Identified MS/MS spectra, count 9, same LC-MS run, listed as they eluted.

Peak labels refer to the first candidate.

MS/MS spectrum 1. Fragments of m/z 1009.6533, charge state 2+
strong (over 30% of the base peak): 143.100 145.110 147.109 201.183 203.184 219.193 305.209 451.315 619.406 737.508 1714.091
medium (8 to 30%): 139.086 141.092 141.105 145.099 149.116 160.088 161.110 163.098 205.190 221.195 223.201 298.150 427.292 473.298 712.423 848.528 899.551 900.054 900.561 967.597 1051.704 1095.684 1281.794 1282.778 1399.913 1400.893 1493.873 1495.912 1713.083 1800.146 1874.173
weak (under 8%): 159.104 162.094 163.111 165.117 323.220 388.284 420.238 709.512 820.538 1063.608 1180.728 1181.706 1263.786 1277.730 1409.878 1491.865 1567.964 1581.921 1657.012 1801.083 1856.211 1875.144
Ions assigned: [(451.315, "y1 +K[iTRAQ8plex]"), (619.406, "y3 +PA"), (1051.704, "y4 +K[iTRAQ8plex]"), (1180.728, "y5 +E"), (1281.794, "y6 +T"), (737.508, "b1 +[iTRAQ8plex]-K[iTRAQ8plex]"), (967.597, "b3 +TE"), (1399.913, "b4 +K[iTRAQ8plex]"), (1567.964, "b6 +PA"), (1263.786, "y6-H2O"), (820.538, "b2-H2O"), (709.512, "a1"), (305.209, "whole tag")]
Peptide candidates: {"[iTRAQ8plex]-K[iTRAQ8plex]TEK[iTRAQ8plex]PAK[iTRAQ8plex]": "high, 99%"}
PTMs: an iTRAQ 8-plex tag on the N-terminus, an iTRAQ 8-plex tag on K1, an iTRAQ 8-plex tag on K4 and an iTRAQ 8-plex tag on K7
Chemical formula: C63[13C]28H160N22[15N]4O23
Bonds covered: 5 of 6

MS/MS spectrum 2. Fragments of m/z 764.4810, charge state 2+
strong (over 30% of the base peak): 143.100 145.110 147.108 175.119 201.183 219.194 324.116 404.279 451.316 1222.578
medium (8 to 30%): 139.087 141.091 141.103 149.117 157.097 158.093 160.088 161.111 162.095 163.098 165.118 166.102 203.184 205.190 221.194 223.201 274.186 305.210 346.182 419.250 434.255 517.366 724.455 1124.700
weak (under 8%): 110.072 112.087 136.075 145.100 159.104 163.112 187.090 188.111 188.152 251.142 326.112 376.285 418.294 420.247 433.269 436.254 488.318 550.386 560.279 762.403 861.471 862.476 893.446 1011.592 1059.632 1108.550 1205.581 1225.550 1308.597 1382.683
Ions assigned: [(451.316, "y1 +K[iTRAQ8plex]"), (550.386, "y2 +V"), (724.455, "y4 +SS"), (1011.592, "y7 +STV"), (1124.700, "y8 +I"), (404.279, "b1 +[iTRAQ8plex]-V"), (517.366, "b2 +I"), (1059.632, "b8-H2O"), (376.285, "a1"), (305.210, "whole tag")]
Peptide candidates: {"[iTRAQ8plex]-VISTVSSVK[iTRAQ8plex]": "fairly high, 90%"}
PTMs: an iTRAQ 8-plex tag on the N-terminus and an iTRAQ 8-plex tag on K9
Chemical formula: C54[13C]14H122N16[15N]2O20
Bonds covered: 5 of 8

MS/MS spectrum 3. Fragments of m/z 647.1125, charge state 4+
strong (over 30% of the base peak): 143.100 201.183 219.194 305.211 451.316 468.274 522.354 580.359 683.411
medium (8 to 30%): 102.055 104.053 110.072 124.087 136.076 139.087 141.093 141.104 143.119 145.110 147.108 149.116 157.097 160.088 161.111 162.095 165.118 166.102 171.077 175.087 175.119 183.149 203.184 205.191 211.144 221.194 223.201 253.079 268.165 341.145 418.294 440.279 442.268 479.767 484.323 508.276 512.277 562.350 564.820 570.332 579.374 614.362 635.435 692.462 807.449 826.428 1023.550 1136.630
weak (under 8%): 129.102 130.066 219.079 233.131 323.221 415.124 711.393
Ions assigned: [(451.316, "y1 +K[iTRAQ8plex]"), (522.354, "y2 +A"), (635.435, "y3 +I"), (692.462, "y4 +G"), (442.268, "b1 +[iTRAQ8plex]-H"), (570.332, "b3 +GA"), (683.411, "b4 +L"), (1023.550, "b7 +PNE"), (512.277, "b7²⁺"), (1136.630, "b8 +I"), (268.165, "PLG internal"), (341.145, "PNE internal"), (102.055, "imm(E)"), (110.072, "imm(H)"), (305.211, "whole tag")]
Peptide candidates: {"[iTRAQ8plex]-HGALPNEITSNGTSPLGIAK[iTRAQ8plex]": "fairly high, 90%"}
PTMs: an iTRAQ 8-plex tag on the N-terminus and an iTRAQ 8-plex tag on K20
Chemical formula: C99[13C]14H189N31[15N]2O35
Bonds covered: 9 of 19

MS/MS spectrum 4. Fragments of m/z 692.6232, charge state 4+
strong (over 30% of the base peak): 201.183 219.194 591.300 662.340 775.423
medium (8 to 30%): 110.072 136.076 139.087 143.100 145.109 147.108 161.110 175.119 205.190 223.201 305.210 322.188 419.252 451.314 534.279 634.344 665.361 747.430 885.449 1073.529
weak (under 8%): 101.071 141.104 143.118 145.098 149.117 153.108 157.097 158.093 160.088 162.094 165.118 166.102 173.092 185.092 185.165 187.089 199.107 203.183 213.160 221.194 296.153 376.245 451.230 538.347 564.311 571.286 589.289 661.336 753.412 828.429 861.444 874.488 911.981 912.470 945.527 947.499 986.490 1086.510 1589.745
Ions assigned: [(175.119, "y1 +R"), (322.188, "y2 +F"), (451.230, "y3 +E"), (564.311, "y4 +L"), (665.361, "y5 +T"), (828.429, "y6 +Y"), (885.449, "y7 +G"), (986.490, "y8 +T"), (1073.529, "y9 +S"), (753.412, "y10²⁺ +K[iTRAQ8plex]"), (861.444, "y12²⁺ +TD"), (911.981, "y13²⁺ +T"), (947.499, "y14²⁺ +A"), (419.252, "b1 +[iTRAQ8plex]-N"), (534.279, "b2 +D"), (591.300, "b3 +G"), (662.340, "b4 +A"), (775.423, "b5 +L"), (874.488, "b6 +V"), (945.527, "b7 +A"), (158.093, "y1-NH3"), (634.344, "a4"), (747.430, "a5"), (145.098, "AT-CO internal"), (173.092, "AT internal"), (185.165, "LV-CO internal"), (213.160, "LV internal"), (136.076, "imm(Y)"), (305.210, "whole tag")]
Peptide candidates: {"[iTRAQ8plex]-NDGALVATTDK[iTRAQ8plex]STGYTLEFR": "high, 99%"}
PTMs: an iTRAQ 8-plex tag on the N-terminus and an iTRAQ 8-plex tag on K11
Chemical formula: C107[13C]14H195N31[15N]2O40
Bonds covered: 18 of 19

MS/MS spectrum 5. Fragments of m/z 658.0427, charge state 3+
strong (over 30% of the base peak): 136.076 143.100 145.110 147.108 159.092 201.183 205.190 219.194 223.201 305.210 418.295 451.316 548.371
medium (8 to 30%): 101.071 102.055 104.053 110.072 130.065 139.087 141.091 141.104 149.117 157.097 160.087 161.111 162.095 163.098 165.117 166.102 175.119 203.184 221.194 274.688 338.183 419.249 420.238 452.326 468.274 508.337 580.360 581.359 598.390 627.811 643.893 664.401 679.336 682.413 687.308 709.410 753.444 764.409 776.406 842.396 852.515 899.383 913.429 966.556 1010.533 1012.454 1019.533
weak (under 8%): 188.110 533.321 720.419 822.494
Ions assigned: [(451.316, "y1 +K[iTRAQ8plex]"), (548.371, "y2 +P"), (274.688, "y2²⁺"), (468.274, "b1 +[iTRAQ8plex]-Y"), (581.359, "b2 +I"), (682.413, "b3 +T"), (753.444, "b4 +A"), (852.515, "b5 +V"), (966.556, "b6 +N"), (664.401, "b3-H2O"), (101.071, "imm(Q)"), (136.076, "imm(Y)"), (159.092, "imm(W)"), (305.210, "whole tag")]
Peptide candidates: {"[iTRAQ8plex]-YITAVNWGSQPK[iTRAQ8plex]": "high, 99%"}
PTMs: an iTRAQ 8-plex tag on the N-terminus and an iTRAQ 8-plex tag on K12
Chemical formula: C77[13C]14H142N22[15N]2O24
Bonds covered: 8 of 11

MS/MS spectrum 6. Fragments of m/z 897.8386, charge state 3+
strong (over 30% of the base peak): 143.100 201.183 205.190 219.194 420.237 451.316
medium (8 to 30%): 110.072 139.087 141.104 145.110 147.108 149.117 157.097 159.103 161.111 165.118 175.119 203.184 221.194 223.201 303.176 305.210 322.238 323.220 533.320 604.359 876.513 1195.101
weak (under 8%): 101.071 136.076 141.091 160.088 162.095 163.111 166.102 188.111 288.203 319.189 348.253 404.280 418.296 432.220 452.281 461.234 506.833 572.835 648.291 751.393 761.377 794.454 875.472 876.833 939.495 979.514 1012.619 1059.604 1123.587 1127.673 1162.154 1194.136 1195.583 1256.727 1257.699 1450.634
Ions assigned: [(451.316, "y1 +K[iTRAQ8plex]"), (506.833, "y3²⁺ +EK[iTRAQ8plex]"), (1127.673, "y4 +D"), (1256.727, "y5 +E"), (420.237, "b1 +[iTRAQ8plex]-D"), (533.320, "b2 +L"), (604.359, "b3 +A"), (751.393, "b4 +M[Oxidation]"), (1123.587, "b8"), (875.472, "b6-CH4SO"), (101.071, "imm(Q)"), (305.210, "whole tag")]
Peptide candidates: {"[iTRAQ8plex]-DLAM[Oxidation]TSLAQAIEDEK[iTRAQ8plex]K[iTRAQ8plex]": "high, 99%"}
PTMs: an iTRAQ 8-plex tag on the N-terminus, oxidation on M4, an iTRAQ 8-plex tag on K15 and an iTRAQ 8-plex tag on K16
Chemical formula: C95[13C]21H199N28[15N]3O38S
Bonds covered: 9 of 15

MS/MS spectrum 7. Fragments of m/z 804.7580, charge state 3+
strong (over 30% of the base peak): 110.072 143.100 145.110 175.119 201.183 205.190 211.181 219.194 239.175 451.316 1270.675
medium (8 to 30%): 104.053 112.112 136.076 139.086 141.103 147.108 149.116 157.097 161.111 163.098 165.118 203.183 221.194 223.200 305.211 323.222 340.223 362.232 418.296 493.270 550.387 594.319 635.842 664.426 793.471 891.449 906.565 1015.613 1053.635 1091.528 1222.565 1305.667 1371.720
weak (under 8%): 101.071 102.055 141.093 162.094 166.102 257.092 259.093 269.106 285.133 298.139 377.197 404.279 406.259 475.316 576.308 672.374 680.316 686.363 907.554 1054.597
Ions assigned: [(451.316, "y1 +K[iTRAQ8plex]"), (550.387, "y2 +V"), (664.426, "y3 +N"), (793.471, "y4 +E"), (362.232, "b1 +[iTRAQ8plex]-G"), (493.270, "b2 +M"), (594.319, "b3 +T"), (891.449, "b6 +PAE"), (1091.528, "b8 +AE"), (1222.565, "b9 +M"), (680.316, "b10²⁺ +H"), (576.308, "b3-H2O"), (298.139, "PAE internal"), (102.055, "imm(E)"), (104.053, "imm(M)"), (110.072, "imm(H)"), (305.211, "whole tag")]
Peptide candidates: {"[iTRAQ8plex]-GMTPAEAEMHFLENVK[iTRAQ8plex]": "high, 99%"}
PTMs: an iTRAQ 8-plex tag on the N-terminus and an iTRAQ 8-plex tag on K16
Chemical formula: C92[13C]14H170N26[15N]2O31S2
Bonds covered: 11 of 15

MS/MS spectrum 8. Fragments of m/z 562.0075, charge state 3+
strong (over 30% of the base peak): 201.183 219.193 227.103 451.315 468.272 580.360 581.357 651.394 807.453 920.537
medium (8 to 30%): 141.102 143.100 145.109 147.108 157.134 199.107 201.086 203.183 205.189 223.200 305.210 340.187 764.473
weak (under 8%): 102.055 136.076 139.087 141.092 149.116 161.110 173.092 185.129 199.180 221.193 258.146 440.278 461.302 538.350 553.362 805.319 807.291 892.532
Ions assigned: [(451.315, "y1 +K[iTRAQ8plex]"), (580.360, "y2 +E"), (651.394, "y3 +A"), (764.473, "y4 +L"), (468.272, "b1 +[iTRAQ8plex]-Y"), (581.357, "b2 +L"), (807.453, "b4 +PE"), (920.537, "b5 +L"), (440.278, "a1"), (553.362, "a2"), (157.134, "LA-CO internal"), (173.092, "AE-CO internal"), (185.129, "LA internal"), (199.107, "PE-CO internal"), (201.086, "AE internal"), (227.103, "PE internal"), (340.187, "LPE internal"), (102.055, "imm(E)"), (136.076, "imm(Y)"), (305.210, "whole tag")]
Peptide candidates: {"[iTRAQ8plex]-YLPELLAEK[iTRAQ8plex]": "high, 99%"}
PTMs: an iTRAQ 8-plex tag on the N-terminus and an iTRAQ 8-plex tag on K9
Chemical formula: C65[13C]14H130N16[15N]2O21
Bonds covered: 7 of 8

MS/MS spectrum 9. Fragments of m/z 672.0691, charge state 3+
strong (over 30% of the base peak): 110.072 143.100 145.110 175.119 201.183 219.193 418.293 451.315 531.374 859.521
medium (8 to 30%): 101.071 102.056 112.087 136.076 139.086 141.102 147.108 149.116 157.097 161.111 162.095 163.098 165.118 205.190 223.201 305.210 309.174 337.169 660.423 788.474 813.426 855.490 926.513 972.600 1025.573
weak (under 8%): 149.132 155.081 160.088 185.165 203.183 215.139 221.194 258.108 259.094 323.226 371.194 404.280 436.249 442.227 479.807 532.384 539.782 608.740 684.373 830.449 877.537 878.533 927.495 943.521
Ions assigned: [(175.119, "y1 +R"), (830.449, "y6"), (943.521, "y7 +I"), (418.293, "b1 +[iTRAQ8plex]-L"), (531.374, "b2 +L"), (660.423, "b3 +E"), (788.474, "b4 +Q"), (859.521, "b5 +A"), (972.600, "b6 +L"), (684.373, "y5-NH3"), (813.426, "y6-NH3"), (926.513, "y7-NH3"), (1025.573, "y8-NH3"), (371.194, "LEQ internal"), (442.227, "LEQA internal"), (101.071, "imm(Q)"), (102.056, "imm(E)"), (112.087, "imm(R-NH3)"), (305.210, "whole tag")]
Peptide candidates: {"[iTRAQ8plex]-LLEQALVIEEQLRR": "high, 99%"}
PTMs: an iTRAQ 8-plex tag on the N-terminus
Chemical formula: C82[13C]7H156N25[15N]O26
Bonds covered: 9 of 13

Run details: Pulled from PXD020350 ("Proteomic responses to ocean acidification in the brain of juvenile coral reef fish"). Taxonomy: Acanthochromis polyacanthus. Sample details: material: whole brain; time: juvenile, 5 weeks old; extract: protein, tryptic peptides, SCX fractionated; mixed channels: control and elevated CO2 (short-term, long-term, inter-generational) for sensitive and tolerant parental phenotypes. The peptides result from digestion with trypsin. The measurements were made on Q Exactive HF.